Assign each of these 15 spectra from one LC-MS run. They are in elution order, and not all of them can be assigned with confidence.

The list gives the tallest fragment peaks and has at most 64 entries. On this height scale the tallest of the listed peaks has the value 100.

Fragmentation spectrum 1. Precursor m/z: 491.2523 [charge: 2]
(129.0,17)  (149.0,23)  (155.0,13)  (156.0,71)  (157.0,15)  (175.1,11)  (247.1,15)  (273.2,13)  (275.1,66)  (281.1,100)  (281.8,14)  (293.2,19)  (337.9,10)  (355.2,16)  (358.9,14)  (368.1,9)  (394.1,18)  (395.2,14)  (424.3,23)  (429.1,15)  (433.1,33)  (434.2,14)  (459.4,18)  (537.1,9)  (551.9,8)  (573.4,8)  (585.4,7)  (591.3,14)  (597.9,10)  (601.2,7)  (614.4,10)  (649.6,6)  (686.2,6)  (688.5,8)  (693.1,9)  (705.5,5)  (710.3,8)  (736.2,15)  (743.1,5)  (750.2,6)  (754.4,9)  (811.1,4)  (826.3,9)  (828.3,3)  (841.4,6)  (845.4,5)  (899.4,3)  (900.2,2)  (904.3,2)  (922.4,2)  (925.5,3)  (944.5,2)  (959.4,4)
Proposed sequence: RHDNGLNR
Assignment confidence: 0.80
Neutral mass: 980.490 Da
Ions assigned: 129.0 a1 | 175.1 y1 | 459.4 y4 | 573.4 y5 | 688.5 y6

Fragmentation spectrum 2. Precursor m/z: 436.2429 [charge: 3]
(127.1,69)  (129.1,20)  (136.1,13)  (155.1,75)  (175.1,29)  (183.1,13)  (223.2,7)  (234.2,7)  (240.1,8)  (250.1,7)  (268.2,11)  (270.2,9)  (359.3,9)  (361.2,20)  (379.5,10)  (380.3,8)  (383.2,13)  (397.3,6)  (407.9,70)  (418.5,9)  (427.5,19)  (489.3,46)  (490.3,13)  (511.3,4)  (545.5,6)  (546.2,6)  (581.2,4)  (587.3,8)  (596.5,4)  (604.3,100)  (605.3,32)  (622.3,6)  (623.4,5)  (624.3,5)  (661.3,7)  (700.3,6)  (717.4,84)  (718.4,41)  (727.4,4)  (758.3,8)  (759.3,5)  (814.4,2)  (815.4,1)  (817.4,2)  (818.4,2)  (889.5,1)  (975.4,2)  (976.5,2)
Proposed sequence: no reliable match
Neutral mass: 1305.707 Da

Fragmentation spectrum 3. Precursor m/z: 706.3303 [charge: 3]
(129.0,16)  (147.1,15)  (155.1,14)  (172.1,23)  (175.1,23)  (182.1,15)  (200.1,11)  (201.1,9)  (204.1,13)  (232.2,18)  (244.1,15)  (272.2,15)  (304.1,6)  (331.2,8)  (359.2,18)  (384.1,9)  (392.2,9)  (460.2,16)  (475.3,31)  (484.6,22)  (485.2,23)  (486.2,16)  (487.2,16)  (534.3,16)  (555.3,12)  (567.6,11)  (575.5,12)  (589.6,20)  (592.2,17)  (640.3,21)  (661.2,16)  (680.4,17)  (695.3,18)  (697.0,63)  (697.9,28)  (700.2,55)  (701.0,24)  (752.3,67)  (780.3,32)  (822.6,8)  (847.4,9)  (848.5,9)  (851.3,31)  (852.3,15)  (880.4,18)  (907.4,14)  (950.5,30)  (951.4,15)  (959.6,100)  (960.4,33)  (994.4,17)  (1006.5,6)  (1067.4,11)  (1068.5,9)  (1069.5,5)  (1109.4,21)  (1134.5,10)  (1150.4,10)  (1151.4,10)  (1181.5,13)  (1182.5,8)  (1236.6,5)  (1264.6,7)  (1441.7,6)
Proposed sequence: unassigned
Neutral mass: 2115.969 Da

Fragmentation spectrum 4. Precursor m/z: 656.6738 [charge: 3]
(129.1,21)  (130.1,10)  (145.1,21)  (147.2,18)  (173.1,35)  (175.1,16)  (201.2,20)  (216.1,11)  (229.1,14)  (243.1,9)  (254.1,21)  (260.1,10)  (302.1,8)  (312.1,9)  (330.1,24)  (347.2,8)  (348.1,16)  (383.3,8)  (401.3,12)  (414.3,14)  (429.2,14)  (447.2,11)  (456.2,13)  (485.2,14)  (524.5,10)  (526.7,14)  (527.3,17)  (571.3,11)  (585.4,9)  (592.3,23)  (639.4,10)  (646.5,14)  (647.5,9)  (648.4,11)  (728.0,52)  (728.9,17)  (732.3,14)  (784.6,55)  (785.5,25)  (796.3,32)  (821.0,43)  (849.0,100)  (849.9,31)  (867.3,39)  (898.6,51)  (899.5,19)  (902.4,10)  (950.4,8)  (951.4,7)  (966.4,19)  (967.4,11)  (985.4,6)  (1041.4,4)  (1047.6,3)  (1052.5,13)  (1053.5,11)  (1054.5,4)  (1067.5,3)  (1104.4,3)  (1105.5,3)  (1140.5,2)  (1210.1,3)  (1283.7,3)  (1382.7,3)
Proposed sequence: ATVELYEDRKEGYPAVK
Assignment confidence: 0.99
Calculated monoisotopic mass: 1967.0000 Da | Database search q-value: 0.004 | Protein: [Pyruvate dehydrogenase (acetyl-transferring)] kinase isozyme 3, mitochondrial (PDK3, Q15120) | Neutral mass: 1967.000 Da
Ions assigned: 129.1 y1-H2O | 145.1 a2 | 147.2 y1 | 173.1 b2 | 229.1 y2-NH3 | 254.1 b3-H2O | 383.3 b4-H2O | 401.3 b4 | 414.3 y4 | 524.5 y9++ | 646.5 y11++ | 728.0 y12++ | 784.6 y13++ | 849.0 y14++ | 898.6 y15++ | 902.4 b16-H2O++ | 1047.6 y9

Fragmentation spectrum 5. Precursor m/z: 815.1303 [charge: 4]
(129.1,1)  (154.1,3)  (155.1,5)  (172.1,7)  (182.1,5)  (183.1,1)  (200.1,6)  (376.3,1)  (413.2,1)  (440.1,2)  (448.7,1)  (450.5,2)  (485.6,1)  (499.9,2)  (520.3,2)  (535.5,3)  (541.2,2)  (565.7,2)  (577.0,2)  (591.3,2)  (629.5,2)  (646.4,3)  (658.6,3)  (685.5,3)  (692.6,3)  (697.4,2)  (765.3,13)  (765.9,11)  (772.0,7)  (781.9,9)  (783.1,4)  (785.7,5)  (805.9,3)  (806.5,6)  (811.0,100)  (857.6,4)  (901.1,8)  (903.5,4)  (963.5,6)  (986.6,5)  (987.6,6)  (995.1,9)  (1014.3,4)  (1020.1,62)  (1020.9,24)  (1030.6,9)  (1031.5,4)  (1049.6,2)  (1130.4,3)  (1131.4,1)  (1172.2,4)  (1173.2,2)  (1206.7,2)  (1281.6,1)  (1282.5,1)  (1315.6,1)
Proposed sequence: no peptide assigned
Neutral mass: 3256.492 Da

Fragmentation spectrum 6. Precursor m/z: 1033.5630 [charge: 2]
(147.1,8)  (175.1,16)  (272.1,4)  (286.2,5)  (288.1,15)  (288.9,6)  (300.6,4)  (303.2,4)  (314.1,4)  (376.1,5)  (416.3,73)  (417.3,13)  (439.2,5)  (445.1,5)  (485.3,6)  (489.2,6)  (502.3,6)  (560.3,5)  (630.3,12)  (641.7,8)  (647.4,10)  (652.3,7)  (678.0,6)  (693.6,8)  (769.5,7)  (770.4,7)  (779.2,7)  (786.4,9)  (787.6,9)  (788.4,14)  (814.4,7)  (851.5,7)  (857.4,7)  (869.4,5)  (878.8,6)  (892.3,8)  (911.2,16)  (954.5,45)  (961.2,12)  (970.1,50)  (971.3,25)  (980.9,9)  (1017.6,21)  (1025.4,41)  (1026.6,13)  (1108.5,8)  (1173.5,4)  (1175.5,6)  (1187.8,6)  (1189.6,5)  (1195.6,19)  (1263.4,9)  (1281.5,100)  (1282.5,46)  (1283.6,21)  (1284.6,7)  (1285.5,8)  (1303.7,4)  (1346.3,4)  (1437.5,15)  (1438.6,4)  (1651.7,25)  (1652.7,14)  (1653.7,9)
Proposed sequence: M[Oxidation]AALGRPGSGPRAAVPAWKR selected as M+1
Assignment confidence: 0.40
Lower-ranked matches: CAGALLLAGM[Oxidation]SVDRYLAVVK (confidence 0.15)
Neutral mass: 2065.111 Da (M+1 peak)
Ions assigned (first sequence): 175.1 y1 | 272.1 b3-H2O | 286.2 y2-NH3 | 303.2 y2 | 489.2 y3 | 560.3 y4 | 857.4 b9

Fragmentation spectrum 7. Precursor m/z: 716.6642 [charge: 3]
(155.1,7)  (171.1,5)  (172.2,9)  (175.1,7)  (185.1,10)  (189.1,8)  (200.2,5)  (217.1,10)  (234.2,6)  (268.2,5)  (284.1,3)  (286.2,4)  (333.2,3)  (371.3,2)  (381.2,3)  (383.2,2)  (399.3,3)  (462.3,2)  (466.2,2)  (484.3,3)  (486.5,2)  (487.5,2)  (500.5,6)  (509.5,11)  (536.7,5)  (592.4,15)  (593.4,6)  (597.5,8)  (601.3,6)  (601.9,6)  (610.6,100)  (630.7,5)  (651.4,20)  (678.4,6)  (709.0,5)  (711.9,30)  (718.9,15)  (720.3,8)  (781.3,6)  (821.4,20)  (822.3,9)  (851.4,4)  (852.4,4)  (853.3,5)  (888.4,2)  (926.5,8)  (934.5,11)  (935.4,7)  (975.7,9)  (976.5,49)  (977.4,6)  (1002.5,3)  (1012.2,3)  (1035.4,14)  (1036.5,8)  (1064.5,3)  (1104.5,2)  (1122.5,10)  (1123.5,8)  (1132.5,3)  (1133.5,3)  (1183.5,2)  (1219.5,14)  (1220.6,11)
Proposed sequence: unknown
Neutral mass: 2146.971 Da

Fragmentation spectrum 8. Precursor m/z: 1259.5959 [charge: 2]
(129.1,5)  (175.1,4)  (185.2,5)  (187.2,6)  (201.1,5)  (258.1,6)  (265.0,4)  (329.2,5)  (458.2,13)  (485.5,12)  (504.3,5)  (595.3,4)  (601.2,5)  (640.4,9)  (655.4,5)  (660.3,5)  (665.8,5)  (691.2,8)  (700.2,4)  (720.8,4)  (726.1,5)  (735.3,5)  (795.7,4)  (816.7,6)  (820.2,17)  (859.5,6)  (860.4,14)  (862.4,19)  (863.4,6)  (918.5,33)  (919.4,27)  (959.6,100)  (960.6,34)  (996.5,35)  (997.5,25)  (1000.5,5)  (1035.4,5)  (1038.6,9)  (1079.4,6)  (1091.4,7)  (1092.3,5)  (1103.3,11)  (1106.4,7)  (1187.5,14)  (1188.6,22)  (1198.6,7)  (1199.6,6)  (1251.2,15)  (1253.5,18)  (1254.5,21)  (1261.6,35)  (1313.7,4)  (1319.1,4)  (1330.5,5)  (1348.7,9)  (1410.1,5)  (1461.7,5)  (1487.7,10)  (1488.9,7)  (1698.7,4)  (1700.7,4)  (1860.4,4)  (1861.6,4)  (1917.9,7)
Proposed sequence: LAEELRVGESNLTNGDEPTQCSR
Assignment confidence: 0.90
Protein: MMS19 nucleotide excision repair protein homolog (MMS19, Q96T76) | Neutral mass: 2517.177 Da
Ions assigned: 175.1 y1 | 185.2 b2 | 595.3 y11-H2O++ | 691.2 y6 | 820.2 y7 | 1038.6 y19++ | 1103.3 y20++ | 1106.4 y10 | 1198.6 b11 | 1199.6 b11 M+1 | 1698.7 b16

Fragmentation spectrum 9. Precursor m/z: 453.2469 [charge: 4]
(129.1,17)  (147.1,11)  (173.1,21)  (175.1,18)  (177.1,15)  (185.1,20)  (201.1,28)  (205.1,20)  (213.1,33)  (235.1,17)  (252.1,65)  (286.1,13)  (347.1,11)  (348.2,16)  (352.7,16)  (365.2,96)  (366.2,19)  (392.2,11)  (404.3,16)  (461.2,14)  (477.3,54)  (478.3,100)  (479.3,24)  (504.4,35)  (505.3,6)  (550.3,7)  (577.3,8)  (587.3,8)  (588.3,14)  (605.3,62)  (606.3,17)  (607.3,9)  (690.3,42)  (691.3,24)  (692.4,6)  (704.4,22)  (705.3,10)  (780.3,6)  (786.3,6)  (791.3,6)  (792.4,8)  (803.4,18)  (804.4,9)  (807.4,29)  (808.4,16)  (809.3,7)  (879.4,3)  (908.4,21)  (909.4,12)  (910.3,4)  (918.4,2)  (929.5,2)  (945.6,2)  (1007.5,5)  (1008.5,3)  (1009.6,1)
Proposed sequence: NHLLPDIVTCVQSSRK
Assignment confidence: 0.90
Protein: Cancer-related nucleoside-triphosphatase (NTPCR, Q9BSD7) | Neutral mass: 1808.958 Da
Ions assigned: 129.1 y1-H2O | 147.1 y1 | 235.1 b2-NH3 | 252.1 b2 | 286.1 y2-NH3 | 347.1 b3-H2O | 348.2 b3-NH3 | 352.7 y6++ | 365.2 b3 | 366.2 b3 M+1 | 404.3 y7++ | 461.2 b4-NH3 | 477.3 y4 | 478.3 b4 | 479.3 b4 M+1 | 504.4 y9++ | 587.3 y5-H2O | 588.3 y5-NH3 | 605.3 y5 | 606.3 y5 M+1 | 690.3 b6 | 691.3 b6 M+1 | 704.4 y6 | 705.3 y6 M+1 | 803.4 b7 | 804.4 b7 M+1 | 807.4 y7 | 808.4 y7 M+1 | 908.4 y8 | 909.4 y8 M+1 | 1007.5 y9 | 1008.5 y9 M+1

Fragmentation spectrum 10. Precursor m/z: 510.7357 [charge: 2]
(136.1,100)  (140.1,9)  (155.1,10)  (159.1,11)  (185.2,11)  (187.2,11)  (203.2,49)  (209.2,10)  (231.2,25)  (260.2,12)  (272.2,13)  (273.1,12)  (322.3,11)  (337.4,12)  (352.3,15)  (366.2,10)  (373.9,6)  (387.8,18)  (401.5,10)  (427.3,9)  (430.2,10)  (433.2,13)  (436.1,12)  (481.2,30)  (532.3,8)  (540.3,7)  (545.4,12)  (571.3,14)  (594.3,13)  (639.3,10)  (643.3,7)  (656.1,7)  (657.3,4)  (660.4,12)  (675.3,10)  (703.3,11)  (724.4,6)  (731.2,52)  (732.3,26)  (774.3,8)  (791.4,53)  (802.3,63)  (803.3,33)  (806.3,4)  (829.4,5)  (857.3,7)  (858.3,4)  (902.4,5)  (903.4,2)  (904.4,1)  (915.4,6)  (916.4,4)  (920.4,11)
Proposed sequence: unassigned
Neutral mass: 1019.457 Da

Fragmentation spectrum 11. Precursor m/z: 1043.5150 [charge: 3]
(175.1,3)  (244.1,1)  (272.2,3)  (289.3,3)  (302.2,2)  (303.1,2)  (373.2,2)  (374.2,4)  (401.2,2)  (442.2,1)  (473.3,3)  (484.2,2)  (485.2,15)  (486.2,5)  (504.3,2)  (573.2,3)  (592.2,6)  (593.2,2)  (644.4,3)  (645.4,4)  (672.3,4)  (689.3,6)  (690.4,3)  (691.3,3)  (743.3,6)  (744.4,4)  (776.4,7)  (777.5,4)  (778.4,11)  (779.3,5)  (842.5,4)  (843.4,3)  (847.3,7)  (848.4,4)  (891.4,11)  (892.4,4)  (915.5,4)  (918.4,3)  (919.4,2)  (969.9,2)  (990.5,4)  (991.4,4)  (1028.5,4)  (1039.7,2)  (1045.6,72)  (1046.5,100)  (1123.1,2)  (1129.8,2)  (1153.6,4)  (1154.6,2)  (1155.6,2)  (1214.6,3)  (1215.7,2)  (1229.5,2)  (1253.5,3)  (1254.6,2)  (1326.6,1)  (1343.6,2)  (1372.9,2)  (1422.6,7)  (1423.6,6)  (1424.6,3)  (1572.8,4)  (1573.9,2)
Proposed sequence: none found
Neutral mass: 3127.523 Da

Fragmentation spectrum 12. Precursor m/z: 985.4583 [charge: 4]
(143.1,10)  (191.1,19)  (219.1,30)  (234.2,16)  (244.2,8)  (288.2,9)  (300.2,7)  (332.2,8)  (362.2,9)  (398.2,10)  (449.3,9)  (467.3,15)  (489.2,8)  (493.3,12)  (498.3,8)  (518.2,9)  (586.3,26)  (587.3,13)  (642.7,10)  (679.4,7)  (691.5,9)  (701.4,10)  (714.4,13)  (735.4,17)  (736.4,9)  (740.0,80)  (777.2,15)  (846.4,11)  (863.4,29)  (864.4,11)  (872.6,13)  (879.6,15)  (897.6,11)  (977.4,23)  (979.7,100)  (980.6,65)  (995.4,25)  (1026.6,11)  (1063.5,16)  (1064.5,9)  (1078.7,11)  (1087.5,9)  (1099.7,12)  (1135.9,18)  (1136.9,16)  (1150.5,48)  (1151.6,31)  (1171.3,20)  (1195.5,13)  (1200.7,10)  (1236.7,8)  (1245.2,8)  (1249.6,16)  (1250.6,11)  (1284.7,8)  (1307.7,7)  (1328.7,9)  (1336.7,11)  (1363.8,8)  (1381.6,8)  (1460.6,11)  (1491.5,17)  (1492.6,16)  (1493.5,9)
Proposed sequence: SMIGEPTNFVHTAHVGSGDLFSGM[Oxidation]NSVSSIQNQMQSK
Assignment confidence: 0.98
Calculated monoisotopic mass: 3937.8033 Da | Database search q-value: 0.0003 | Protein: CDC42 small effector protein 2 (CDC42SE2, Q9NRR3) | Neutral mass: 3937.804 Da
Ions assigned: 191.1 a2 | 219.1 b2 | 234.2 y2 | 332.2 b3 | 362.2 y3 | 493.3 y4 | 518.2 b5 | 735.4 y6 | 736.4 y6 M+1 | 863.4 y7 | 864.4 y7 M+1 | 897.6 b26+++ | 977.4 b9 | 1063.5 y9 | 1064.5 y9 M+1 | 1078.7 y20-H2O++ | 1087.5 y20++ | 1099.7 b21++ | 1150.5 y10 | 1151.6 y10 M+1 | 1195.5 b11-H2O | 1245.2 b24++ | 1249.6 y11 | 1250.6 y11 M+1 | 1284.7 y36+++ | 1336.7 y12 or b26-H2O++ | 1363.8 y26++

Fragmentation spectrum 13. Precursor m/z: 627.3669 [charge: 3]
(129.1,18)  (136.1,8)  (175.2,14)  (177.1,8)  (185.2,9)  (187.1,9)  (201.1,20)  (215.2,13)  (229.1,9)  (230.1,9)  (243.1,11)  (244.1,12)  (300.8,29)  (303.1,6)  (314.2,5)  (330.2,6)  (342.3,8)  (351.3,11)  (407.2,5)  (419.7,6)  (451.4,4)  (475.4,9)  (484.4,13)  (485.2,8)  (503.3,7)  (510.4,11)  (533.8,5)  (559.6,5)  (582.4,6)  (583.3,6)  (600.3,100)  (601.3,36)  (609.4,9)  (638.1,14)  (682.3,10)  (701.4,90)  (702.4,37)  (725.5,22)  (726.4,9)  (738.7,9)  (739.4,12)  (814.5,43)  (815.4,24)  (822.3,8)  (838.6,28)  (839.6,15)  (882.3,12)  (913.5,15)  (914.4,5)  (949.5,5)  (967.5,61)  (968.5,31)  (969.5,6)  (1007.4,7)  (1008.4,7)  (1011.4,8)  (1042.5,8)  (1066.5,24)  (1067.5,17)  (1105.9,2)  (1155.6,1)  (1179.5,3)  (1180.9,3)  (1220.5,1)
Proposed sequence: no peptide assigned
Neutral mass: 1879.079 Da

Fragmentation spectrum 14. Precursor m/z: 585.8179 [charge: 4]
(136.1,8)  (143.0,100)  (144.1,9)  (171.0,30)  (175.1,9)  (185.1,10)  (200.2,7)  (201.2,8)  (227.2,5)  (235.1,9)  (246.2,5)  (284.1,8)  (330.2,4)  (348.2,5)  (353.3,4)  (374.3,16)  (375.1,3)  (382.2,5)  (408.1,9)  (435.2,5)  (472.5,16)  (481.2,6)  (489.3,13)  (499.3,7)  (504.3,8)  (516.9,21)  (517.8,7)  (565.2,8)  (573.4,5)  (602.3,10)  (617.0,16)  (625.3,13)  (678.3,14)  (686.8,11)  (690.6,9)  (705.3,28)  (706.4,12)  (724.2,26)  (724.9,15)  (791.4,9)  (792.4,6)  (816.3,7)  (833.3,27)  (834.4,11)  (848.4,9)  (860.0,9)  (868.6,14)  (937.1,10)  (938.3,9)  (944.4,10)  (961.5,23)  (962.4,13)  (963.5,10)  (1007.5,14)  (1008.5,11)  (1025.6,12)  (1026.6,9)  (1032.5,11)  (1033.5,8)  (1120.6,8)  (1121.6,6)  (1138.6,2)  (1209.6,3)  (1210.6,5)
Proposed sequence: AVLALHQDLFSLAQQCIDKAR
Assignment confidence: 0.90
Protein: Serine/threonine-protein kinase mTOR (MTOR, P42345) | Neutral mass: 2339.242 Da
Ions assigned: 143.0 a2 | 171.0 b2 | 175.1 y1 | 246.2 y2 | 284.1 b3 | 353.3 y6++ | 374.3 y3 | 375.1 y3 M+1 | 489.3 y4 | 516.9 y9++ | 573.4 y10++ | 602.3 y5 | 617.0 y11++ | 625.3 y16+++ | 690.6 b13++ or y12++ | 705.3 y6 | 706.4 y6 M+1 | 724.2 y19+++ | 816.3 y7-NH3 | 833.3 y7 | 834.4 y7 M+1 | 848.4 b8 | 868.6 y15++ | 937.1 y16++ | 944.4 y8-NH3 or b9-NH3 | 961.5 y8 | 962.4 y8 M+1 | 1032.5 y9 | 1033.5 y9 M+1

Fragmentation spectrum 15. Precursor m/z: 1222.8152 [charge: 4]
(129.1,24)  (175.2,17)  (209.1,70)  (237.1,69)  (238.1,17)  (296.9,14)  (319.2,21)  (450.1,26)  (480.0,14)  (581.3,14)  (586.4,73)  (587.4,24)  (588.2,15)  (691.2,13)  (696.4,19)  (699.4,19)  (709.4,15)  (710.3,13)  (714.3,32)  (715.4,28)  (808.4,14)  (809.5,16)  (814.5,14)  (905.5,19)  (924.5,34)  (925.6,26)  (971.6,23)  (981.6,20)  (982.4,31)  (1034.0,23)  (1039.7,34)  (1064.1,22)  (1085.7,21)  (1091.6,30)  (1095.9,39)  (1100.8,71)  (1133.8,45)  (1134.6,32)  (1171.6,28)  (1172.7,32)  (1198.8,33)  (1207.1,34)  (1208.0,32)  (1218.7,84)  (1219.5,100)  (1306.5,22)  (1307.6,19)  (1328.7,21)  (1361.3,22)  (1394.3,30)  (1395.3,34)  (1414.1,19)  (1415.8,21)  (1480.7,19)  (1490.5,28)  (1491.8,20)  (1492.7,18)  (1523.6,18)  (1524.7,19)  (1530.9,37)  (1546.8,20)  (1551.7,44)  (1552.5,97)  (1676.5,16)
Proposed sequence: no confident match
Neutral mass: 4887.232 Da

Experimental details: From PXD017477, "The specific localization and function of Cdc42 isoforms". Sample: Homo sapiens. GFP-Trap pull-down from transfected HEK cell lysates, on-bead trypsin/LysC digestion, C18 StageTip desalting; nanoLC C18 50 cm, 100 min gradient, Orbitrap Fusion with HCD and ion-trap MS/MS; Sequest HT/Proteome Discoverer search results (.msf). Sample conditions: strain: HEK; material: cell lysate; extract: GFP-Trap immunoprecipitation, on-bead trypsin/LysC digest; time: 2 days after transfection. Protease used: trypsin. Acquired on Orbitrap Fusion with HCD. The fragment scans are low resolution (about ±0.5 m/z).